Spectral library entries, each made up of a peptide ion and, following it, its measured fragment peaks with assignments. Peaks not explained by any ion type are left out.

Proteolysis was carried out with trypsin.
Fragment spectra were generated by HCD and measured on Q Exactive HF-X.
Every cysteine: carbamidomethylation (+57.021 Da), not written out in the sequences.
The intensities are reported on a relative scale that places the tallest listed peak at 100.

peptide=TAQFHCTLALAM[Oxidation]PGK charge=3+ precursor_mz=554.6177
101.073 28 immonium Q
110.073 21 immonium H
120.083 37 immonium F
129.104 65 y1-H2O
130.088 12 y1-NH3
145.099 74 a2
147.115 26 y1
173.095 41 b2
186.126 23 y2-H2O
283.180 11 y3-H2O
284.164 45 y3-NH3
301.191 100 y3
448.228 17 b4
455.269 10 y5-CH4SO
519.267 36 y5
568.357 13 y6-CH4SO
632.352 33 y6
639.392 18 y7-CH4SO
703.390 36 y7
736.869 11 y13-NH3++
846.361 15 b7
1030.501 11 b9
Match confidence: very strong

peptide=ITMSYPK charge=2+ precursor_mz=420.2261
104.055 7 immonium M
129.104 35 y1-H2O
130.088 14 y1-NH3
136.078 21 immonium Y
147.115 25 y1
187.147 49 a2
197.131 6 b2-H2O
205.104 6 TM-CO internal
215.142 23 b2
226.158 15 y2-H2O
233.099 6 TM internal
244.169 100 y2
251.106 4 SY internal
302.121 6 TMS-H2O internal
320.132 7 TMS internal
407.234 14 y3
494.267 21 y4
607.296 4 y5-H2O
625.310 52 y5
708.348 4 y6-H2O
726.359 70 y6
Match confidence: very strong

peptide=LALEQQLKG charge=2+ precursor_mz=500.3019
101.073 10 immonium Q
102.057 8 immonium E
157.136 100 a2
185.131 83 b2
204.137 26 y2
317.222 18 y3
368.160 15 EQQ-H2O internal
371.198 9 LEQ internal
386.171 10 EQQ internal
408.242 7 y7++
428.257 6 y4-NH3
445.283 9 y4
556.319 16 y5-NH3
573.344 23 y5
684.381 13 y6-H2O
702.388 44 y6
815.472 71 y7
886.510 45 y8
Match confidence: very strong